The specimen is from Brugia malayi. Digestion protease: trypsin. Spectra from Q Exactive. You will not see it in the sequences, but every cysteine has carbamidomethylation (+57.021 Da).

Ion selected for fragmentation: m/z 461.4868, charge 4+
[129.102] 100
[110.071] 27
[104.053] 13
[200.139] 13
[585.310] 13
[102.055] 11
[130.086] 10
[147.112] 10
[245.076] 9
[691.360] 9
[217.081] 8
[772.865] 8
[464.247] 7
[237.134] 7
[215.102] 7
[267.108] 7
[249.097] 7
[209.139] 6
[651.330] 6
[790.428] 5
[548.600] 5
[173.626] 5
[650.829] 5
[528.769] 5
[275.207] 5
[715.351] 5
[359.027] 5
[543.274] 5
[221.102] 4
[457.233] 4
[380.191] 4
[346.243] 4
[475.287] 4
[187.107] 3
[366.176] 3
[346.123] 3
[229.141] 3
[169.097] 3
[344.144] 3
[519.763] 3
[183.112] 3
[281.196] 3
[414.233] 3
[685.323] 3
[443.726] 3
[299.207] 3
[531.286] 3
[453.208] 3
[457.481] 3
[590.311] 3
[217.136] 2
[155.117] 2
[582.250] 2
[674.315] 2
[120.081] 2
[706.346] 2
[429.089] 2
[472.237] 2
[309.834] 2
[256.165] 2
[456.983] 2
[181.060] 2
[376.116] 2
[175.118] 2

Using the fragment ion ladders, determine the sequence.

Converting the precursor at m/z 461.4868 (4+) to neutral mass gives 1841.918 Da.

With water plus a proton (19.018) as the starting point, the y ladder from the C-terminus reads:
y1 147.112: +128.094 = K
y2 275.207: +128.095 = K
y3 346.243: +71.036 = A
y4 475.287: +129.044 = E
y5 590.311: +115.024 = D
y6 691.360: +101.049 = T
y7 790.428: +99.068 = V
From the final y ion to the full peptide (MH+): 1052.50 = a gap of unknown composition

Beginning at a proton (1.007), read the b ions from the N-terminus:
b2 200.139: +199.132 = a gap, perhaps A + K
b3 299.207: +99.068 = V
b4 414.233: +115.026 = D
b5 543.274: +129.041 = E
b6 674.315: +131.041 = M

b 674.315 plus y 790.428 differs from the neutral mass plus two protons by 379.19 = a gap of unknown composition

Together the steps give <gap 199.132>VDEM<gap 379.19>VTDEAKK, with each open stretch written as its mass.

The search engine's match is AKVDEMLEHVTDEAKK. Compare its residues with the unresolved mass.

AK weighs 199.132, for the gap of 199.132.
LEH weighs 379.186, for the gap of 379.19.
The peptide's calculated mass is 1841.919 Da.

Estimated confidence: 0.99
Annotated peaks: y1 (147.112), y2 (275.207), y3 (346.243), y3++ (173.626), y4 (475.287), y5 (590.311), y6 (691.360), y7 (790.428), y8++ (464.247), y8+++ (309.834), y9++ (528.769), y10++ (585.310), y11++ (650.829), y12++ (715.351), y13++ (772.865), y14+++ (548.600), y15++++ (443.726), b2 (200.139), b3 (299.207), b4 (414.233), b5 (543.274), b6 (674.315), y1-H2O (129.102), y1-NH3 (130.086), y4-H2O++ (229.141), y9-H2O++ (519.763), y12-H2O++ (706.346), b2-NH3 (183.112), b3-H2O (281.196), precursor-H2O++++ (456.983), precursor-NH3++++ (457.233), int VD-CO (187.107), int HV-CO (209.139), int VD (215.102), int TD (217.081), int HV (237.134), int DE (245.076), int EH-H2O (249.097), int EH (267.108), int VDE (344.144), int TDE (346.123), int EHV (366.176), int DEM (376.116), int LEH (380.191), int HVTD (453.208), int KVDE (472.237), immonium E (102.055), immonium M (104.053), immonium H (110.071), precursor-NH3++++ isotope (457.481), y11++ isotope (651.330)